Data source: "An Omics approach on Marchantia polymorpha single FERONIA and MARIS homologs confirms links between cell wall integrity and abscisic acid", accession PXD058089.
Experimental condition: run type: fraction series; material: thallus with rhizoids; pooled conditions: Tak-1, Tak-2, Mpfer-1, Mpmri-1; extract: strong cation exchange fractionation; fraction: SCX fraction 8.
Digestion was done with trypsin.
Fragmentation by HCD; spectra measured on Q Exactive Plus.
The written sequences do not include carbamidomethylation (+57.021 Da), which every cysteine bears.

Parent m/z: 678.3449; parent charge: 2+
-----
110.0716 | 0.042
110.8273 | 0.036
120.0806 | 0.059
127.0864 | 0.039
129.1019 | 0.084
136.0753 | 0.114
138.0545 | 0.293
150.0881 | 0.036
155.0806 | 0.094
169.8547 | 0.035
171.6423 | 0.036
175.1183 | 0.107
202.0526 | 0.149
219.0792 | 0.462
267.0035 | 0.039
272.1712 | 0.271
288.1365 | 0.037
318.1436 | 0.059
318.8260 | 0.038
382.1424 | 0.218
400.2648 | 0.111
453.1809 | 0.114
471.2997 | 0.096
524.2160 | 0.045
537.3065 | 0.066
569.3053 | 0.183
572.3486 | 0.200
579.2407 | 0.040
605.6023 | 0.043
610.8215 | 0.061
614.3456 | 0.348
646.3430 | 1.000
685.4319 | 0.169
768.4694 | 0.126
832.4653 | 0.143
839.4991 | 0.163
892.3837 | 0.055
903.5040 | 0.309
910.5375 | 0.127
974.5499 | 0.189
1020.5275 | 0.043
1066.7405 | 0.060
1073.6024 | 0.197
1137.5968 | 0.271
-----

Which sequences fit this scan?
- AM(ox)YAAM(ox)LTAKPR [99%]

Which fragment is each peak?
y1 = 175.1183, y2 = 272.1712, y3 = 400.2648, y4 = 471.2997, y5 = 572.3486, y6 = 685.4319, y7 = 832.4653, y8 = 903.5040, y9 = 974.5499, y10 = 1137.5968, y10(2+) = 569.3053, b2 = 219.0792, b3 = 382.1424, b4 = 453.1809, b5 = 524.2160, y7-64 = 768.4694, y9-64 = 910.5375, y10-64 = 1073.6024, y10-64(2+) = 537.3065, b2-64 = 155.0806, b3-64 = 318.1436, parent-64(2+) = 646.3430, immonium Y = 136.0753

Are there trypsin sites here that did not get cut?
There are none.

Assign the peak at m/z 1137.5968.
At m/z 1137.5968 the ion is y10, which denotes the last 10 residues (YAAMLTAKPR), charge 1+.